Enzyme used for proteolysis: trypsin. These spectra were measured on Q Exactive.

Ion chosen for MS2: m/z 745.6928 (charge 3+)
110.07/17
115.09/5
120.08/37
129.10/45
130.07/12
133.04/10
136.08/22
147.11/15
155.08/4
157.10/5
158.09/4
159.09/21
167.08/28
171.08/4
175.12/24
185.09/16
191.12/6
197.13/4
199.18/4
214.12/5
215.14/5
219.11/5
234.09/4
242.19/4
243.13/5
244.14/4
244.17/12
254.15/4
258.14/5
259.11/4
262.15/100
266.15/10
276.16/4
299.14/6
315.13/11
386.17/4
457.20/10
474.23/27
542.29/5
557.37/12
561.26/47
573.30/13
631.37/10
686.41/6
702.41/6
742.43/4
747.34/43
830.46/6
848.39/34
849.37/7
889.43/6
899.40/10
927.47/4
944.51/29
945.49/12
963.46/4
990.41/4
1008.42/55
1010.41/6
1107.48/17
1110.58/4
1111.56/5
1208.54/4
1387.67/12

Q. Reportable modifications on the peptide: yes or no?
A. Yes. Modification entry: carbamidomethylation on C13.

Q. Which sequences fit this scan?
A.
1) KITTIESGNPSVC[+57.0215]TWSPDSR - 99%

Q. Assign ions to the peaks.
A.
- imm(C(cam)), 133.04
- PS-CO internal, 157.10
- y1-NH3, 158.09
- imm(W), 159.09
- PS-H2O internal, 167.08
- y1, 175.12
- PS internal, 185.09
- IT-H2O internal, 197.13
- IT internal, 215.14
- b2, 242.19
- IE internal, 243.13
- y2-H2O, 244.14
- SGN internal, 259.11
- y2, 262.15
- y4-NH3, 457.20
- y4, 474.23
- b5, 557.37
- y5, 561.26
- b6, 686.41
- y6, 747.34
- b8, 830.46
- y7, 848.39
- b9-NH3, 927.47
- b9, 944.51
- y8-H2O, 990.41
- y8, 1008.42
- b11-H2O, 1110.58
- b11-NH3, 1111.56

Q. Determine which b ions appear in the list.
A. b2, b5, b6, b8 and b9.

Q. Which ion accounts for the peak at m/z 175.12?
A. m/z 175.12 is due to y1, that is, the last residue (R), charge 1+.

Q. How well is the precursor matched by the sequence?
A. A theoretical m/z of 745.6952 puts the error at -3.2 ppm.

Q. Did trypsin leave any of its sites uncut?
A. 1, after K1.